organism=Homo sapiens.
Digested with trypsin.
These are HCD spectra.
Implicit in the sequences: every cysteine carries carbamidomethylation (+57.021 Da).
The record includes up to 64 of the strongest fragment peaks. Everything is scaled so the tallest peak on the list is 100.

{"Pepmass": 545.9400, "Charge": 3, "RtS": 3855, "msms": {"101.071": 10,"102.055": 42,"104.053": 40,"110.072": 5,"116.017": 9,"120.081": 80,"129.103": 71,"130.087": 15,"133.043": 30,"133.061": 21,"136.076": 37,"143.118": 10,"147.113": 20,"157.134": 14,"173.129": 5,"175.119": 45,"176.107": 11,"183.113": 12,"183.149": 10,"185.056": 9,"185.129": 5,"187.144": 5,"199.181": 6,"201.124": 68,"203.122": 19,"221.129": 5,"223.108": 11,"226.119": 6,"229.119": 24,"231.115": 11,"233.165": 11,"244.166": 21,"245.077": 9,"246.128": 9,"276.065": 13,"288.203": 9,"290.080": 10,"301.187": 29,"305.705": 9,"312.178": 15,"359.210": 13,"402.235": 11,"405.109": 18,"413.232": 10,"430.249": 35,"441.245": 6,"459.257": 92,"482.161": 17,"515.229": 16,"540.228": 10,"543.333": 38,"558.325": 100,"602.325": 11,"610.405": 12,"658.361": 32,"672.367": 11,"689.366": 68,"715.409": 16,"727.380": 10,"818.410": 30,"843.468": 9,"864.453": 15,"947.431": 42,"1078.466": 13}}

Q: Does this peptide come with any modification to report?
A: None.

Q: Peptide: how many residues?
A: The peptide has 15 residues.

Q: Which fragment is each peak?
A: y1 +K = 147.113; y2 +P = 244.166; y3 +G = 301.187; y4 +T = 402.235; y5 +G = 459.257; y6 +V = 558.325; y7 +M = 689.366; y8 +E = 818.410; b3 +KMV = 359.210; b4 +A = 430.249; b5 +I = 543.333; b6 +D = 658.361; b8 +CE = 947.431; b9 +M = 1078.466; y1-H2O = 129.103; y1-NH3 = 130.087; y5-H2O = 441.245; y5-H2O^2+ = 221.129; internal-AI-CO = 157.134; internal-AI = 185.129; internal-ID-CO = 201.124; internal-MV-CO = 203.122; internal-ID = 229.119; internal-MV = 231.115; internal-DC = 276.065; internal-CE = 290.080; internal-DCE = 405.109; immonium E = 102.055; immonium M = 104.053; immonium C(cam) = 133.043

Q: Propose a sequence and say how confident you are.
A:
1. KMVAIDCEMVGTGPK, probable, 90%

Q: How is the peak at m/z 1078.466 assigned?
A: m/z: 1078.466 | Ion: b9 | Description: the first 9 residues (KMVAIDCEM), charge 1+

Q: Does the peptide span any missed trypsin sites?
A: The sequence shows 1: after K1.